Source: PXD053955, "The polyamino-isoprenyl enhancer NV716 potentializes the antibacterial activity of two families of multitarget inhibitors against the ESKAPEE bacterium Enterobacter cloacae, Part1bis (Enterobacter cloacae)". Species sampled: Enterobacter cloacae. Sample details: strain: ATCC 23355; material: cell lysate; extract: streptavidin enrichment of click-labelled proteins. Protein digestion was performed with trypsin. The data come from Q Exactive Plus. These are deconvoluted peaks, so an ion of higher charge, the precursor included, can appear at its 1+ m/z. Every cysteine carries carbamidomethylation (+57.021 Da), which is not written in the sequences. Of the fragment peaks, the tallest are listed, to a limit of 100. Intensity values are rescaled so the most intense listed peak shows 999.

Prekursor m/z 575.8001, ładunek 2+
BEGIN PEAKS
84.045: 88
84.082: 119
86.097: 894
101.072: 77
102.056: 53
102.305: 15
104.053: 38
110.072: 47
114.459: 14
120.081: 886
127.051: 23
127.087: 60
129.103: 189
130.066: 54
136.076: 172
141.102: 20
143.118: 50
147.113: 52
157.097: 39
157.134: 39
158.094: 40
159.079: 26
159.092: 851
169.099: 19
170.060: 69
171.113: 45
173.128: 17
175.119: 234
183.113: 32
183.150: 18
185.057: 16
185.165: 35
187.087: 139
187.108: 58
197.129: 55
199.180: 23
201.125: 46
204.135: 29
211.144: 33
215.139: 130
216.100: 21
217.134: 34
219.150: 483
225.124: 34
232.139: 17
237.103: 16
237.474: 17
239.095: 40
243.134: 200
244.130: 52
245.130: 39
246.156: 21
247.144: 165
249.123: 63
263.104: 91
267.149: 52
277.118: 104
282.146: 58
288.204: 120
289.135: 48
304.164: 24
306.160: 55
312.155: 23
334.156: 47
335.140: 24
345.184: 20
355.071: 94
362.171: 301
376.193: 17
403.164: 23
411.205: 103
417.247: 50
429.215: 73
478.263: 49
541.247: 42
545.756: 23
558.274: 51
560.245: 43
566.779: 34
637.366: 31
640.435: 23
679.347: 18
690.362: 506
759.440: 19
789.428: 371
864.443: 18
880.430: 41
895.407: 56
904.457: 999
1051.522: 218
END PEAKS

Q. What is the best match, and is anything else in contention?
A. VFDVLCELR - 0.99

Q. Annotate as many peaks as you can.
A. 84.045 is Imm-E-H2O, 86.097 is Imm-L/I, 102.056 is Imm-E, 120.081 is Imm-F, 158.094 is y1-NH3, 175.119 is y1, 215.139 is internal EL-CO, 219.150 is a2, 225.124 is internal EL-H2O, 243.134 is internal EL, 247.144 is b2, 263.104 is internal FD, 288.204 is y2, 362.171 is b3, 403.164 is internal LCE, 417.247 is y3, 560.245 is y4-NH3, 690.362 is y5, 789.428 is y6, 904.457 is y7, 1051.522 is y8

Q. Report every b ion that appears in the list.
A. b2 and b3.

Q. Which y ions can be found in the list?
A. y1, y2, y3, y5, y6, y7 and y8.